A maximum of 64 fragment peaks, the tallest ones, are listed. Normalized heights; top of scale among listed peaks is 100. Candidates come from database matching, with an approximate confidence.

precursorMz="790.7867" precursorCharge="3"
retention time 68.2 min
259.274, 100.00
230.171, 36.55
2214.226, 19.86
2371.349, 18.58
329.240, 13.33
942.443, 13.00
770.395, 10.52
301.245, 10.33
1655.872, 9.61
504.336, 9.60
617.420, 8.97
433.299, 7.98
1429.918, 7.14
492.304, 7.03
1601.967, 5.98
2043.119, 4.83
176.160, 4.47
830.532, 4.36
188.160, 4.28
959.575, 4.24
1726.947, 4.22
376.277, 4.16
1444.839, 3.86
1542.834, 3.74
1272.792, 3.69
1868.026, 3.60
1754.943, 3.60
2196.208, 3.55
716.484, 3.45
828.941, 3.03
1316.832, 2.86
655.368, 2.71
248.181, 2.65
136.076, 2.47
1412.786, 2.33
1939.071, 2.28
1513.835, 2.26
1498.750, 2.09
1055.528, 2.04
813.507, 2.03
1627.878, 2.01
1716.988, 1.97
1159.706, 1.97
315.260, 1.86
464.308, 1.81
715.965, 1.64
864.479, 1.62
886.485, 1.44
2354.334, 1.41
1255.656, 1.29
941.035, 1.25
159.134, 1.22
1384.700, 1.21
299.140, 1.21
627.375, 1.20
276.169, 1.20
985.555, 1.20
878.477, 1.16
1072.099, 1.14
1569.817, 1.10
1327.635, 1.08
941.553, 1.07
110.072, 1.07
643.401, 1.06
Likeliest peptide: (tmt)-VYYNGDIK(tmt)ENVLAGK(tmt)
Posterior probability: 90%
Not ruled out: nothing close
Error: -7.6 ppm | Intensity explained: 35% | Species: Bacillus subtilis | Residues whose order the peaks leave open: G5-D6
Identified fragments: immonium Y 136.076, whole tag 230.171, a1 301.245, b1 329.240, y1 376.277, y2 433.299, a2 464.308, b2 492.304, y3 504.336, y4 617.420, a3 627.375, internal-GDIK(tmt) 643.401, b3 655.368, y5 716.484, y6-NH3 813.507, y6 830.532, y7 959.575, y8 1316.832, y9 1429.918, y11 1601.967

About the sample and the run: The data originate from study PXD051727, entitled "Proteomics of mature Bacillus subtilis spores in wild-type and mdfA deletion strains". Source organism: Bacillus subtilis PY79. The sample: strain: PY79; material: mature spores; extract: high pH reversed-phase peptide fraction; fraction: 5. The proteins had been digested by trypsin. Run on Orbitrap Fusion.